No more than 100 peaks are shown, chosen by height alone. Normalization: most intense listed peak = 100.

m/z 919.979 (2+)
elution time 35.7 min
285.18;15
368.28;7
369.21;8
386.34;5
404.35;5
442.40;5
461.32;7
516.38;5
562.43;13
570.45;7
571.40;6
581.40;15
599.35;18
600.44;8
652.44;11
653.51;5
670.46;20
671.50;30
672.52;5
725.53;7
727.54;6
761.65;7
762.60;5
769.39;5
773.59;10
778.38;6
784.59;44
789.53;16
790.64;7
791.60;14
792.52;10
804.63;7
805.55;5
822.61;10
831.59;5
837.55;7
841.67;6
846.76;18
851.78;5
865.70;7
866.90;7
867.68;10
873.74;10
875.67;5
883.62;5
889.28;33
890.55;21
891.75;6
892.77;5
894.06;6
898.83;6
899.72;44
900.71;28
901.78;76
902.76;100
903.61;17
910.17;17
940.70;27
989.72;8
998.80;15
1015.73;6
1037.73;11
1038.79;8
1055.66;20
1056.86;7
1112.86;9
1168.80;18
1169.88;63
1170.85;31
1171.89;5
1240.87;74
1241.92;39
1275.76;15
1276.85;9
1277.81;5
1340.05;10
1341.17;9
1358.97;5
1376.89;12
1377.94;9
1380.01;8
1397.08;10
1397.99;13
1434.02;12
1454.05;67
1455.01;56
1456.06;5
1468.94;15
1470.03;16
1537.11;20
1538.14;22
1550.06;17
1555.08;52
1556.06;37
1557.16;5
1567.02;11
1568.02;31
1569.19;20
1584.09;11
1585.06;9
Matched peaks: 442.40 = y4+ | 570.45 = y5+ +Q | 671.50 = y6+ +T | 784.59 = y7+ +I | 899.72 = y8+ +D | 998.80 = y9+ +V | 1112.86 = y10+ +N | 1169.88 = y11+ +G | 1240.87 = y12+ +A | 1340.05 = y13+ +V | 1397.08 = y14+ +G | 1454.05 = y15+ +G | 1555.08 = y16+ +T | 846.76 = y17++ +H | 386.34 = b3+ +FHT | 670.46 = b7+ | 727.54 = b8+ +G | 841.67 = b9+ +N | 940.70 = b10+ +V | 1055.66 = b11+ +D | 1168.80 = b12+ +I | 1397.99 = b14+ +TQ | 1568.02 = b16+ +GL | 1537.11 = y16-H2O+ | 581.40 = b6-H2O+ | 652.44 = b7-H2O+ | 1037.73 = b11-H2O+ | 1550.06 = b16-H2O+ | 1380.01 = y14-NH3+ or b14-H2O+ | 672.52 = y6+ M+1 | 900.71 = y8+ M+1 | 1056.86 = b11+ M+1 | 1170.85 = y11+ M+1 | 1241.92 = y12+ M+1 | 1341.17 = y13+ M+1 | 1556.06 = y16+ M+1 | 1569.19 = b16+ M+1
Leading candidate: FHTGGVAGNVDITQGLPR, probability 99%
Mods: none; Calculated mass: 1837.9435 Da; Explained intensity: 52%; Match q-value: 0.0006; Order taken from the database: G15-L16, P17-R18

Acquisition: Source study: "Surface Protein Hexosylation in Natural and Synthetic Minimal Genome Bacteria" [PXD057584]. The study covers Mycoplasmoides genitalium G37 and Mycoplasma mycoides subsp. capri str. GM12. Conditions of this sample: strain: JCVI-Syn3A; material: membrane-enriched cell fraction; genotype: synthetic minimal genome; medium: SP4 medium with 3 mg/mL maltose; time: stationary phase; extract: trypsin/Lys-C digest, C18 cleanup. Digestion protease: trypsin. For these measurements the instrument was LTQ Orbitrap Velos Pro. Expect fragment mass errors of up to 0.5 m/z.